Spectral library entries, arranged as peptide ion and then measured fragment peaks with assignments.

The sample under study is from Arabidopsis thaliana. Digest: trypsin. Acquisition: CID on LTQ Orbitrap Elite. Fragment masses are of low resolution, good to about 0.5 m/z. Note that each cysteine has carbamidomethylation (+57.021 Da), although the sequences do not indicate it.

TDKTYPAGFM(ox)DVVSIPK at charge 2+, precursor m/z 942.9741
331.2;3
366.2;3
375.3;3
384.3;3
444.3;3 y4
446.3;4 b4
479.4;3
543.3;3 y5
573.2;4
581.4;4
591.3;11 b5-H2O
609.2;19 b5
635.4;3
638.7;5
641.3;3
642.4;4 y6
667.6;3
697.4;3
706.4;3 b6
720.4;6 y13 2+
757.9;4
769.7;3
774.6;3
776.4;3
777.5;3
807.2;3
826.2;2
833.5;2
835.1;17 y15 2+
840.3;3
876.0;3
878.8;5
902.2;10
910.3;4
910.9;56
912.9;3
916.4;5
920.4;3
921.3;4
924.5;5
925.3;19
933.4;4
934.1;5 prec-H2O 2+
1002.7;4
1033.5;3 y9-H2O
1052.0;3
1085.7;3
1108.7;9 y10
1179.9;6
1212.6;21
1250.7;3
1276.6;100 y12
1277.5;3 y12 iso1
1278.3;4
1375.8;4
1410.0;3
1439.7;13 y13
1441.9;9 b13
1476.8;3
1540.7;4 y14
1577.7;6
1613.8;3 a15
1623.9;7
1641.7;32 b15
ID confidence: confident, 99%

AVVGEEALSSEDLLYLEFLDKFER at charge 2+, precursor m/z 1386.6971
414.9;10
452.3;7
557.5;7 a6
579.2;47 y4
580.4;14 y4 iso1
611.7;11
656.2;8 b7
671.5;8
954.5;18 y7
955.5;34
956.6;19
981.7;7
1077.8;10
1083.5;25 y8
1084.5;22 y8 iso1
1085.8;25 y18-H2O 2+
1160.2;11
1178.8;9
1189.1;8
1196.7;22 y9
1197.8;48
1199.0;20
1244.8;10
1253.4;13
1254.3;7
1273.6;7
1283.3;7
1299.7;8 b23 2+
1300.7;9 b13
1302.8;14
1323.9;13
1343.4;14
1352.4;9
1359.6;34 y10
1360.7;100
1361.8;24
1369.8;10
1370.6;8
1434.7;7
1473.0;15 y11
1473.8;32
1475.0;23
1508.1;7
1536.0;7
1552.0;9
1576.9;9 b15
1586.0;11 y12
1586.8;45
1588.0;55
1590.6;12
1685.1;8
1701.1;21 y13
1702.1;49
1703.0;19
1830.3;10
1831.0;14
1832.2;32
1899.2;7
1917.0;18 y15
1917.9;31
1919.0;25
1952.7;7
1987.0;14 y16-NH3
1987.9;13 y16-NH3 iso1
ID confidence: confident, 99%